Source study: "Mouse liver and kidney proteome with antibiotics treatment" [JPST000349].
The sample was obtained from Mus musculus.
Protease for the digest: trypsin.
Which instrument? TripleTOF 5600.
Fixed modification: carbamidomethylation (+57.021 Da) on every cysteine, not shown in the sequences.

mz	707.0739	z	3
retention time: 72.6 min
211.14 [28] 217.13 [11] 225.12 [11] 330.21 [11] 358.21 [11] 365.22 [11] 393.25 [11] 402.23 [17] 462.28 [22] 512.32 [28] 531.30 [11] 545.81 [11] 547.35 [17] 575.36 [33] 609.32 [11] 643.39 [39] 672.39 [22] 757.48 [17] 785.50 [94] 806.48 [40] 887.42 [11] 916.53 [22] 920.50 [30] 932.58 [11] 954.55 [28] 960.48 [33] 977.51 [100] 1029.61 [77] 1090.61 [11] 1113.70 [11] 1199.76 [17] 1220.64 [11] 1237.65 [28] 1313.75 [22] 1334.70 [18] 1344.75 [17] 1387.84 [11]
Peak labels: y5 = 643.39, y7 = 920.50, y8 = 977.51, y9 = 1090.61, y9^2+ = 545.81, y10 = 1237.65, y11 = 1334.70, b4 = 365.22, b5 = 462.28, b6 = 575.36, b8 = 785.50, b10 = 1029.61, b13 = 1313.75, y8-NH3 = 960.48, y10-NH3 = 1220.64, internal-LPF = 358.21
Potential peptides:
1) LPPGPIPLPFIGNYLQLNR | 0.98
PTMs: none
Molecular formula: C102H159N25O24
Monoisotopic mass: 2118.1990 Da
Explained intensity: 60%
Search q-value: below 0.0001
Residues the ladder does not order: L1-G4, P7-L8, L15-R19